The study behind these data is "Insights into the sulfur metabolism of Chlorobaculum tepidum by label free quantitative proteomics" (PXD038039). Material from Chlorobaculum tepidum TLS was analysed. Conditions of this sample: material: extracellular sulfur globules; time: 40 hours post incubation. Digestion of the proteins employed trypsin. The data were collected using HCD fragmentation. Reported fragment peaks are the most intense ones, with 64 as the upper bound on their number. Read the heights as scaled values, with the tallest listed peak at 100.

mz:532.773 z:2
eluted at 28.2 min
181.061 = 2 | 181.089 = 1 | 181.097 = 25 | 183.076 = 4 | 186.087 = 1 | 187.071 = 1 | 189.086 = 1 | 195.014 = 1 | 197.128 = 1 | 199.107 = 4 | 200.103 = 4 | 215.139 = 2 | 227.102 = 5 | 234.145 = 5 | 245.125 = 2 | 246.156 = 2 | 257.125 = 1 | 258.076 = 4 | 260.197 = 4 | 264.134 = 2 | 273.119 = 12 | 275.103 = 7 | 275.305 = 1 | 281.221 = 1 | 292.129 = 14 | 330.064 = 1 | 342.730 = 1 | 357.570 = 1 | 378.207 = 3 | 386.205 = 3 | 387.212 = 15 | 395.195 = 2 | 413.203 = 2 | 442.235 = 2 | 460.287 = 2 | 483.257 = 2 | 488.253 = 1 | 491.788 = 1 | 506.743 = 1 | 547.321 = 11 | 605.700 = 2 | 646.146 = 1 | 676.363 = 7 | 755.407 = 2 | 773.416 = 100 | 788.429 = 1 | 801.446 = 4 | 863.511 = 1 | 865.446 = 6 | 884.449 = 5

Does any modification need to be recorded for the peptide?
No, none.

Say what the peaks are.
y4 460.287
y5 547.321
y6 676.363
y7 773.416
y7++ 387.212
b2 292.129
y2-NH3 245.125
y7-H2O 755.407
y7-H2O++ 378.207
y8-NH3 884.449
y8-H2O++ 442.235
b2-NH3 275.103
a2 264.134
internal PE-CO 199.107
internal PE 227.102
internal PESV 413.203

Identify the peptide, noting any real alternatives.
YQPESVVSR (firm, 99%)

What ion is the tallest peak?
The peak at m/z 773.416 comes from y7, that is, the last 7 residues (PESVVSR), charge 1+.

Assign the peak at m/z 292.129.
The peak at m/z 292.129 is b2: the first 2 residues (YQ), charge 1+.

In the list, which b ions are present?
b2.

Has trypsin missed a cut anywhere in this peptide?
Missed cleavages: none.